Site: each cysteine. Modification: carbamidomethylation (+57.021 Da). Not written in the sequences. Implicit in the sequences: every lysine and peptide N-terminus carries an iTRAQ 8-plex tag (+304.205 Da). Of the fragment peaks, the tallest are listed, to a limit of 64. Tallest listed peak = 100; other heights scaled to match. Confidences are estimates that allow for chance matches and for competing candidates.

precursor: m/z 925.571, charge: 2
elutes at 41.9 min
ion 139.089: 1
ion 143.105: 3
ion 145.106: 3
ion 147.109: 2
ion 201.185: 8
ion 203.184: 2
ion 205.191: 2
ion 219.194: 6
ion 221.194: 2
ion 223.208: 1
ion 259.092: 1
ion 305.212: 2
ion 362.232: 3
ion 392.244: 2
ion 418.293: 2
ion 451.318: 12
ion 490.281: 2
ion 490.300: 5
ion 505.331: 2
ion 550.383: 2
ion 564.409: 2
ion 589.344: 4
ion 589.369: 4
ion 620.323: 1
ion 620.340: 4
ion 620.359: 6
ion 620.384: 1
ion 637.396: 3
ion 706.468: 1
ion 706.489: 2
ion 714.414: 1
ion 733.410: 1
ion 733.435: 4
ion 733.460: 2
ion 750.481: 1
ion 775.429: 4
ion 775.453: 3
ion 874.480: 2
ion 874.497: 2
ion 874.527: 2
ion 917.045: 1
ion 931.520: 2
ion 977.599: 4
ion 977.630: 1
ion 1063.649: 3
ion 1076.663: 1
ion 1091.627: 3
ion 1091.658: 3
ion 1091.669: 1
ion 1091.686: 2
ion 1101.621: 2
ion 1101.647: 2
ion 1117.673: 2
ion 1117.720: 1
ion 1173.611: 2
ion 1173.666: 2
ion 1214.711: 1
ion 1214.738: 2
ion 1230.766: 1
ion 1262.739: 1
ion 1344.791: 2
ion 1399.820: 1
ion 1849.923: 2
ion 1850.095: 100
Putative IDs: {"SLDLPDIDILK": 0.90}
Chemical formula: C70[13C]14H144N18[15N]2O25
Cleavages seen: 7 of 10
Order not shown by the fragments: P5-D8
What each peak is: 451.32 [y1], 564.41 [y2], 1117.67 [y7], 1230.77 [y8], 392.24 [b1], 505.33 [b2], 620.36 [b3], 733.44 [b4], 1173.61 [b8], 1399.82 [b10], 917.05 [precursor-17^2], 305.21 [cleaved tag]

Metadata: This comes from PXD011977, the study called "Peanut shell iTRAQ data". Taxon: Arachis hypogaea. Sample details: run type: fraction series; material: shell; extract: high-pH reversed-phase peptide fraction; itraq channels: mixed treatment conditions. Protease used: trypsin. Mass spectrometer: TripleTOF 5600.